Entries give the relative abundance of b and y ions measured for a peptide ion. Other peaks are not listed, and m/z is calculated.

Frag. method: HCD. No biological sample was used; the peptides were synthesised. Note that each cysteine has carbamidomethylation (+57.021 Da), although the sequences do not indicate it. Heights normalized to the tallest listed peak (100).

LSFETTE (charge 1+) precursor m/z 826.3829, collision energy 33
148.060 (45) "y1" | 201.123 (76) "b2" | 249.108 (100) "y2" | 348.192 (38) "b3" | 350.156 (64) "y3" | 477.234 (83) "b4" | 479.198 (24) "y4"

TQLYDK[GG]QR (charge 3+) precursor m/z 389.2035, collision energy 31
175.119 (57) "y1" | 230.114 (100) "b2" | 273.161 (2) "y3^2+" | 303.178 (80) "y2" | 343.198 (19) "b3" | 412.206 (8) "y5^2+" | 545.315 (42) "y3" | 660.342 (97) "y4" | 823.406 (71) "y5" | 936.490 (3) "y6"

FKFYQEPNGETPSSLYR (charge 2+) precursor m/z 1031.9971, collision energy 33
175.119 (6) "y1" | 276.171 (21) "b2" | 338.182 (5) "y2" | 423.239 (22) "b3" | 451.266 (2) "y3" | 538.298 (3) "y4" | 586.302 (7) "b4" | 714.361 (5) "b5" | 722.383 (22) "y6" | 823.431 (16) "y7"
843.404 (16) "b6" | 952.473 (3) "y8" | 958.463 (6) "y16^2+" | 1009.495 (10) "y9" | 1123.538 (7) "y10" | 1220.591 (100) "y11" | 1349.633 (20) "y12" | 1477.692 (10) "y13" | 1640.755 (6) "y14" | 1787.823 (3) "y15"

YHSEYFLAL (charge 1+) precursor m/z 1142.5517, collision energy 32
301.130 (100) "b2" | 388.162 (32) "b3" | 517.204 (51) "b4" | 680.267 (33) "b5" | 827.336 (38) "b6" | 940.420 (16) "b7"

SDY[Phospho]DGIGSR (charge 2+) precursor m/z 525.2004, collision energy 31
175.119 (19) "y1" | 203.066 (41) "b2" | 262.151 (14) "y2" | 319.172 (100) "y3" | 432.257 (20) "y4" | 446.096 (24) "b3" | 481.684 (15) "y8^2+" | 489.278 (92) "y5" | 561.123 (11) "b4" | 604.305 (77) "y6"
618.144 (10) "b5" | 847.335 (94) "y7" | 962.362 (15) "y8"